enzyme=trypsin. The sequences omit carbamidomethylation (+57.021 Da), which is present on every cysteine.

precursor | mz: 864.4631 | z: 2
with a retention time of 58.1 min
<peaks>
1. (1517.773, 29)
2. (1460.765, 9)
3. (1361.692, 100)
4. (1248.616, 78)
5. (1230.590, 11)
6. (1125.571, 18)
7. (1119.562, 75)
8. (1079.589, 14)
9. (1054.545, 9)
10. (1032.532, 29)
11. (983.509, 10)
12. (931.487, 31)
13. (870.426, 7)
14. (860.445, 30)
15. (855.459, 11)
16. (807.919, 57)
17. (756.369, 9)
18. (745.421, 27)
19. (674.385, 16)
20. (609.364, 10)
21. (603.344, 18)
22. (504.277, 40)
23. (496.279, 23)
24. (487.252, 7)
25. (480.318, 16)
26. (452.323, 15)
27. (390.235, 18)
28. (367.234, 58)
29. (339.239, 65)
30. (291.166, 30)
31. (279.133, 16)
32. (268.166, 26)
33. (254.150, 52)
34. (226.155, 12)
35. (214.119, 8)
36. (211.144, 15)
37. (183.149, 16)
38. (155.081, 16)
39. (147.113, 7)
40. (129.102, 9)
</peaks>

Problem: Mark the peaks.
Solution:
ion	m/z
y1	147.113
y3	291.166
y4	390.235
y5	504.277
y6	603.344
y7	674.385
y8	745.421
y9	860.445
y10	931.487
y11	1032.532
y12	1119.562
y13	1248.616
y14	1361.692
y15	1460.765
y16	1517.773
y17^2+	807.919
b2	211.144
b3	268.166
b4	367.234
b5	480.318
b6	609.364
b10	983.509
b11	1054.545
b12	1125.571
y1-H2O	129.102
y5-NH3	487.252
y13-H2O	1230.590
a2	183.149
a4	339.239
a5	452.323
prec-H2O^2+	855.459
PG internal	155.081
VN internal	214.119
PGV internal	254.150
PGVLE internal	496.279

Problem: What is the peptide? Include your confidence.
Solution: LPGVLESTADAAVNVGSK (almost certain, 99%)

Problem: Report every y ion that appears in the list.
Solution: y1, y3, y4, y5, y6, y7, y8, y9, y10, y11, y12, y13, y14, y15, y16 and y17.

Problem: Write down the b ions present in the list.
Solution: b2, b3, b4, b5, b6, b10, b11 and b12.